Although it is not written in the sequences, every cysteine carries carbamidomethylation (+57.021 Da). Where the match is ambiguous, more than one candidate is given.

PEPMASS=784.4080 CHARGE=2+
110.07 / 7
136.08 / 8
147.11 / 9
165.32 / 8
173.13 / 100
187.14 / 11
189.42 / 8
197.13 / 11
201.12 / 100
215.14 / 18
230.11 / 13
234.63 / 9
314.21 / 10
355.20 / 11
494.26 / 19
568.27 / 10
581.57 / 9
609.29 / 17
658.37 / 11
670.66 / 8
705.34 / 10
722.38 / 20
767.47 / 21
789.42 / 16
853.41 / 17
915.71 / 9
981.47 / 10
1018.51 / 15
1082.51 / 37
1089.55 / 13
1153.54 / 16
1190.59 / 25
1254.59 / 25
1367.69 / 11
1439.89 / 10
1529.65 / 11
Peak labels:
- y1, 147.11
- y4, 494.26
- y5, 609.29
- y6, 722.38
- y7, 853.41
- y8, 981.47
- y9, 1082.51
- y11, 1254.59
- y12, 1367.69
- b2, 201.12
- b3, 314.21
- y6-CH4SO, 658.37
- y6-NH3, 705.34
- y7-CH4SO, 789.42
- y9-CH4SO, 1018.51
- y10-CH4SO, 1089.55
- y10-H2O^2, 568.27
- a2, 173.13
- internal IT-CO, 187.14
- internal IT-H2O, 197.13
- internal IT, 215.14
- internal TQ, 230.11
Sequence: TVITATQMLDSM[Oxidation]IK
Confidence: near certain, 99%
Other candidates: none found
Mods: oxidation on M12
Theoretical neutral mass: 1566.7997 Da
Intensity explained: 76%
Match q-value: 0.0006
Order taken from the database: T1-V2, T4-A5, S11-I13

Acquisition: Cleavage enzyme: trypsin. Fragmentation by HCD; spectra measured on Q Exactive HF.